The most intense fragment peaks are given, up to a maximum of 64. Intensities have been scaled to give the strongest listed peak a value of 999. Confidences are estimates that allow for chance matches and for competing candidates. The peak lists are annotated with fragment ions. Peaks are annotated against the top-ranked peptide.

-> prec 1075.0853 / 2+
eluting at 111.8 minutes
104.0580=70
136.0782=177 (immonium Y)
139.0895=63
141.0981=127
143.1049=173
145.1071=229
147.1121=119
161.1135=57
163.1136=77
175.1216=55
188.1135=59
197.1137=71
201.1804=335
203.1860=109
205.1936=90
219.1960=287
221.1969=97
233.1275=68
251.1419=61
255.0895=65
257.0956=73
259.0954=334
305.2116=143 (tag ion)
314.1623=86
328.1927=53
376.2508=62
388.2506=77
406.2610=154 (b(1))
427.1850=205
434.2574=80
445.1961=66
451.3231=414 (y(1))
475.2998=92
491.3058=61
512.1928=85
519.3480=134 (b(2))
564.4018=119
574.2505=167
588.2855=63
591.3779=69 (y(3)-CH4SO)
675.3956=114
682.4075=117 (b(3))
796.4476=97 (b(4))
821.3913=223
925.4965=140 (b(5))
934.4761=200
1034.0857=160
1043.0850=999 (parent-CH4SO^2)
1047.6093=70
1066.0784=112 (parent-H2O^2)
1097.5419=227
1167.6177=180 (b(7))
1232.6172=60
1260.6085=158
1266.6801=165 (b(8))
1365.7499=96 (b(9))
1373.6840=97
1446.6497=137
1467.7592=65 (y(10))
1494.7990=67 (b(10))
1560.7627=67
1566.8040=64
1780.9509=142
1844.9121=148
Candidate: (+304.21)-TLYNELEVVEGM(+15.99)K(+304.21)
P(correct): 0.99
Next best: none
PTMs: an iTRAQ 8-plex tag on the N-terminus, oxidation on M12 and an iTRAQ 8-plex tag on K13; Error: -1.7 ppm; Bonds covered: 10 of 12; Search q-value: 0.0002; Order taken from the database: L6-E7, G11-M12

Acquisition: Species listed for the study: Lupinus albus and Lupinus mutabilis. The study asks how sugar starvation and asparagine feeding change the proteome of lupin embryonic axes, with a focus on lipid breakdown, peroxisomes and autophagy. Embryonic axes of white lupin and Andean lupin were isolated from imbibed seeds and cultured for 96 h in the dark on Heller medium with or without 60 mM sucrose, each with or without 35 mM asparagine. Proteins were compared by multiplexed iTRAQ labelling in three independent experiments. Recorded for this sample: material: embryonic axes; time: 96 h in vitro culture; medium: Heller medium. Digestion enzyme: trypsin. These spectra were measured on Q Exactive.